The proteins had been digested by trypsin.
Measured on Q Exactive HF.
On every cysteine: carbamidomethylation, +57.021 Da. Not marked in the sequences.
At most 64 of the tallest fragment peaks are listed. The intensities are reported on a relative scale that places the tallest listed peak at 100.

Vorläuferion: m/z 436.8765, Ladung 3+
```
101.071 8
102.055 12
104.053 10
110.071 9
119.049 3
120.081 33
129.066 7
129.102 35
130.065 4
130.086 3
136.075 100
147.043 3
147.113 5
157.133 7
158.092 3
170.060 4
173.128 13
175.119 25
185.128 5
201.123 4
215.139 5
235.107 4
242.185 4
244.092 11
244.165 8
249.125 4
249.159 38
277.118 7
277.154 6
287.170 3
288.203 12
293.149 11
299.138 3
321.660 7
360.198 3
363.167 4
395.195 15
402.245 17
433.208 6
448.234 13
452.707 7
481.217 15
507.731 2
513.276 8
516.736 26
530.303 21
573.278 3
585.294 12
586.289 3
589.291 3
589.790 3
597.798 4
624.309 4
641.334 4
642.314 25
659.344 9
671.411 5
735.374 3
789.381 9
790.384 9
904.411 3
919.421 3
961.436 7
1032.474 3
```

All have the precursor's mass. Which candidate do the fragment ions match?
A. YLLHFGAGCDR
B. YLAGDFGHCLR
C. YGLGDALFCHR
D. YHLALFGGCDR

B: YLAGDFGHCLR.

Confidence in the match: 0.99
Fragment matches: 175.12 y1 +R, 288.20 y2 +L, 448.23 y3 +C, 585.29 y4 +H, 293.15 y4 2+, 642.31 y5 +G, 321.66 y5 2+, 789.38 y6 +F, 395.20 y6 2+, 904.41 y7 +D, 452.71 y7 2+, 961.44 y8 +G, 481.22 y8 2+, 1032.47 y9 +A, 516.74 y9 2+, 573.28 y10 2+ +L, 277.15 b2 +YL, 158.09 y1-NH3, 507.73 y9-H2O 2+, 249.16 a2, 101.07 int(AG-CO), 129.07 int(AG), 157.13 int(LA-CO), 185.13 int(LA), 244.09 int(AGD), 110.07 imm(H), 120.08 imm(F), 136.08 imm(Y)
Likely co-fragmented peptide: IKFEMEQNLR, 3+, precursor 436.56. Ions: 242.19 b2, 402.25 y3, 530.30 y4, 659.34 y5, 790.38 y6